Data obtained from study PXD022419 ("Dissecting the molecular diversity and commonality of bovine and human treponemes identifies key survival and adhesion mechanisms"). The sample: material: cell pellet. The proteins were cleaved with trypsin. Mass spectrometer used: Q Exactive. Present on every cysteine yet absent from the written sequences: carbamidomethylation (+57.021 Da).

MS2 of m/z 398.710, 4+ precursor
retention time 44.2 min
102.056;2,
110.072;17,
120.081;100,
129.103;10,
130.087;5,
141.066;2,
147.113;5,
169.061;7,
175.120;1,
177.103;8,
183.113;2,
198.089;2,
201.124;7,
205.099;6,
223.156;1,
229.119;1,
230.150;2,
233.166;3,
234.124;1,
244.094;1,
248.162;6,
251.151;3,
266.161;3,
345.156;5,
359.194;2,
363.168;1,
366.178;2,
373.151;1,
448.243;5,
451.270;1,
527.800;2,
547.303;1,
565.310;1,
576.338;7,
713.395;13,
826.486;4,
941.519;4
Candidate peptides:
1. EGGFFLDLHKAETK, 0.99
Modified residues: none | Formula: C73H110N18O22 | Calculated mass: 1590.8042 Da | Backbone bonds with an ion: 9 of 13 | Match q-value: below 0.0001 | Protein match: ABC transporter domain-containing protein (HMPREF9195_00119, A0AA87NUA9) | Protein positions: 99-112 | Neutral mass: 1590.811 Da | Order not fixed by the main ion series: E1-G3, A11-E12
Peak annotations:
  147.113 y_1+ +K
  248.162 y_2+ +T
  448.243 y_4+ +AE
  576.338 y_5+ +K
  713.395 y_6+ +H
  826.486 y_7+ +L
  941.519 y_8+ +D
  527.800 y_9++ +L
  244.094 b_3+ +EGG
  129.103 y_1-H2O+
  130.087 y_1-NH3+
  230.150 y_2-H2O+
  359.194 y_3-H2O+
  169.061 b_2-H2O+
  373.151 b_4-H2O+
  102.056 a_1+
  177.103 int GF-CO
  201.124 int LD-CO
  205.099 int GF
  223.156 int LH-CO
  229.119 int LD
  251.151 int LH
  266.161 int HK
  366.178 int DLH
  110.072 immonium H
  120.081 immonium F